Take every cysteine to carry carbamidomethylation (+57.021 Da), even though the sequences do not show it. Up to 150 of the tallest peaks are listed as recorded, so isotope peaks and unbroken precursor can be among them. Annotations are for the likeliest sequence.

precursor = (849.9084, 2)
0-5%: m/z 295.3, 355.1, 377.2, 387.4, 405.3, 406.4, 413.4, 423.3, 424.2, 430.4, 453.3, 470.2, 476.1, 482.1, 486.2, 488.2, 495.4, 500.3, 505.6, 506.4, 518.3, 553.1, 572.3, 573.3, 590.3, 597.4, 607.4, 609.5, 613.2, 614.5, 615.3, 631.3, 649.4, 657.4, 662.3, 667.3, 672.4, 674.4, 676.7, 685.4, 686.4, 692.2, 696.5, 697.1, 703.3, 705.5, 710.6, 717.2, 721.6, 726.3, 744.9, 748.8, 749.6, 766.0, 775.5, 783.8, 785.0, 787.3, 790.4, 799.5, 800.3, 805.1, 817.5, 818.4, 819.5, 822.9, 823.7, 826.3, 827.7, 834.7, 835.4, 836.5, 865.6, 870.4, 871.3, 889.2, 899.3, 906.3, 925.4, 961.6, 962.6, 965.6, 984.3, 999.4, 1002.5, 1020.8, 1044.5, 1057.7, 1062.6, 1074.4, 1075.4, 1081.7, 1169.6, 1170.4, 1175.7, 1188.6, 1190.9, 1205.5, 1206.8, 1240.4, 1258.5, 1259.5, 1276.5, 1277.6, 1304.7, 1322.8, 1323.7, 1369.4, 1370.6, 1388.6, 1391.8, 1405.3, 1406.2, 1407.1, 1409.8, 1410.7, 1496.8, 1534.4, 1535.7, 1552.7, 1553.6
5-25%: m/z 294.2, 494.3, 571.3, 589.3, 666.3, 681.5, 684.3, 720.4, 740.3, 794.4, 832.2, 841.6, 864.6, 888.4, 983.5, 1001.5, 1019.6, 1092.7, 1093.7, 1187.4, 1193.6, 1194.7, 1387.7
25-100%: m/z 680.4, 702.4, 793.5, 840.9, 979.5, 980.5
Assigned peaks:
y2 +FK 294.2
y3 +E 423.3
y4 +A 494.3
y5 +W 680.4
y6 +I 793.5
y7 +A 864.6
y8 +N[Deamidated] 979.5
y9 +I 1092.7
y10 +T 1193.6
y11 +E 1322.8
y12 +S 1409.8
b5 506.4
b6 +T 607.4
b7 +I 720.4
b8 +N[Deamidated] 835.4
b9 +A 906.3
b10 +I 1019.6
b11 +W 1205.5
b12 +A 1276.5
b14 +EF 1552.7
y3-H2O 405.3
b5-H2O 488.2
b6-H2O 589.3
b7-H2O 702.4
b8-H2O 817.5
b9-H2O 888.4
b10-H2O 1001.5
b11-H2O 1187.4
b13-H2O 1387.7
b14-NH3 1535.7
prec-H2O(2+) 840.9
y3-H2O iso1 406.4
y3 iso1 424.2
y4 iso1 495.4
b6-H2O iso1 590.3
y5 iso1 681.5
b7-H2O iso1 703.3
b7 iso1 721.6
y6 iso1 794.4
b8 iso1 836.5
y7 iso1 865.6
y8 iso1 980.5
b10 iso1 1020.8
y9 iso1 1093.7
y10 iso1 1194.7
y11 iso1 1323.7
y12 iso1 1410.7
b14 iso1 1553.6
Possible peptides:
- MASSETIN[Deamidated]AIWAEFK [firm]
Modified residues: deamidation on N8
Molecular formula: C76H115N17O25S
Error: +3.0 ppm
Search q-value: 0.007

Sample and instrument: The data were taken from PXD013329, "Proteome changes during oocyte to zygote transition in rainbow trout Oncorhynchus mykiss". The specimen is from Oncorhynchus mykiss. The study measures proteome changes in rainbow trout eggs across the oocyte-to-zygote transition using label-free quantification. Eggs from six females were sampled unfertilized and at 50 min, 200 min and 15 h after fertilization. Experimental condition: material: egg; extract: 1% SDS lysate, in-gel trypsin digest. The protease used was trypsin. The mass spectrometer used was LTQ Orbitrap Elite, with CID as the fragmentation method. Fragment masses are of low resolution, good to about 0.5 m/z.